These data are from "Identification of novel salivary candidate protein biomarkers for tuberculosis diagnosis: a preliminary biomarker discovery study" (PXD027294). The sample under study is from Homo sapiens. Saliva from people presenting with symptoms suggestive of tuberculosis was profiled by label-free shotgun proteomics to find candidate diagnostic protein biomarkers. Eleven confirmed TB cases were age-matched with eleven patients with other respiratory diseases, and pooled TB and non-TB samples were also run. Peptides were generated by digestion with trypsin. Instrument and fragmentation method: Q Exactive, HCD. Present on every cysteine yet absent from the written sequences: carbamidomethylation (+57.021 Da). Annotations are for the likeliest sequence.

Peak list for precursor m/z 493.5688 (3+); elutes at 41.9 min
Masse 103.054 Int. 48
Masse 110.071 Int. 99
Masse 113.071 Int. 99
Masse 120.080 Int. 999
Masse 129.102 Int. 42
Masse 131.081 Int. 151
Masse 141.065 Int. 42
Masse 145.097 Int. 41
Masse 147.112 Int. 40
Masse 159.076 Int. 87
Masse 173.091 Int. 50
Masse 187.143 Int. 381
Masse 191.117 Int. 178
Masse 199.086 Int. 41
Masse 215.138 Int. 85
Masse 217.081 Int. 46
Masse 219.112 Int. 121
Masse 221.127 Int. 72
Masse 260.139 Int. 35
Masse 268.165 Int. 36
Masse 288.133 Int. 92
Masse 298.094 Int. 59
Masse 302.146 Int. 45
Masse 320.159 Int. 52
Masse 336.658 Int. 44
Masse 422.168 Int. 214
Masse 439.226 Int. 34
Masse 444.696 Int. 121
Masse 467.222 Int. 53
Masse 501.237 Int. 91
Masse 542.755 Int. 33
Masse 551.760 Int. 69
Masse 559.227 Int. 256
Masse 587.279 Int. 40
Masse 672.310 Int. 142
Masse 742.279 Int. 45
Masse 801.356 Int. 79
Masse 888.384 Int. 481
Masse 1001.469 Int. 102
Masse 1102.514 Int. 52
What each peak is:
| m/z | ion |
|---|---|
| 147.112 | y1 |
| 422.168 | y3 |
| 559.227 | y4 |
| 672.310 | y5 |
| 336.658 | y5++ |
| 801.356 | y6 |
| 888.384 | y7 |
| 444.696 | y7++ |
| 1001.469 | y8 |
| 501.237 | y8++ |
| 1102.514 | y9 |
| 551.760 | y9++ |
| 587.279 | y10++ |
| 159.076 | b2 |
| 129.102 | y1-H2O |
| 542.755 | y9-H2O++ |
| 141.065 | b2-H2O |
| 288.133 | b3-H2O |
| 131.081 | a2 |
| 145.097 | int(AT-CO) |
| 173.091 | int(AT) |
| 187.143 | int(TL-CO) |
| 191.117 | int(FA-CO) |
| 215.138 | int(TL) |
| 217.081 | int(SE) |
| 219.112 | int(FA) |
| 298.094 | int(HC) |
| 320.159 | int(TFA) |
| 467.222 | int(SELH) |
| 110.071 | immonium H |
| 120.080 | immonium F |
Peptide: GTFATLSELHCDK
Estimated confidence: 99%
Close rivals: -
Theoretical neutral mass: 1477.6871 Da; Matched intensity: 91%; Cleavages seen: 10 of 12; Protein: Hemoglobin subunit beta (HBB, P68871); Precursor neutral mass: 1477.685 Da